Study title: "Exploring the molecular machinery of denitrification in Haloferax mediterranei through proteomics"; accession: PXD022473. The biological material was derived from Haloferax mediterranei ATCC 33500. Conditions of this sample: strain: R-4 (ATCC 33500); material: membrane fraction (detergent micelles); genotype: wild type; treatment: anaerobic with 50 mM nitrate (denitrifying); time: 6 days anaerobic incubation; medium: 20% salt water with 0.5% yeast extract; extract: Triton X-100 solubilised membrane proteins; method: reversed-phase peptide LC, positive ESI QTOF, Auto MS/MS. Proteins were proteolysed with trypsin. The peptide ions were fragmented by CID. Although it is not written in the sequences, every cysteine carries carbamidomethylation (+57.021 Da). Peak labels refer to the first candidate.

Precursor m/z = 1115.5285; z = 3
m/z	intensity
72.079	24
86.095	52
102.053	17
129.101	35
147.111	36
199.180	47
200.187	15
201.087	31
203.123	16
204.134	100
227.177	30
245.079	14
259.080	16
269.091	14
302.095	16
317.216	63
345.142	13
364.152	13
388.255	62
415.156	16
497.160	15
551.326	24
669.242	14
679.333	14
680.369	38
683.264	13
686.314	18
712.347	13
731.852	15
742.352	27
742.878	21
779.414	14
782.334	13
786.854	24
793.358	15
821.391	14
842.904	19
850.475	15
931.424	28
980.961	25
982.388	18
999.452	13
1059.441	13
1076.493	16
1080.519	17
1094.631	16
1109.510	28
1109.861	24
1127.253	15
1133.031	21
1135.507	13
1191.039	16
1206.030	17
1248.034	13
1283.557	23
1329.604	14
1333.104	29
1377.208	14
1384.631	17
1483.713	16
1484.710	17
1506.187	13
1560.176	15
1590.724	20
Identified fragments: y1 +K at 147.111, y2 +G at 204.134, y3 +I at 317.216, y4 +A at 388.255, y5 +Y at 551.326, y6 +E at 680.369, y8 +AV at 850.475, y10 +DD at 1080.519, y14 at 1590.724, y17++ +AEA at 931.424, y18++ +V at 980.961, b2 +IL at 227.177, b13 at 1483.713, b19++ at 1076.493, b20++ +I at 1133.031, b22++ +DD at 1248.034, b23++ +A at 1283.557, b24++ +V at 1333.104, y1-H2O at 129.101, y14-H2O++ at 786.854, b27-NH3++ at 1506.187, a2 at 199.180, parent-H2O+++ at 1109.510, parent-NH3+++ at 1109.861, int(EA) at 201.087, int(DDA) at 302.095, int(EYA) at 364.152, Imm-V at 72.079, Imm-L/I at 86.095, Imm-E at 102.053, b13 M+1 at 1484.710
Candidates:
1) ILEEGEEARDELVAEAEDH[+15.9949]IDDAVEYAIGK, 0.35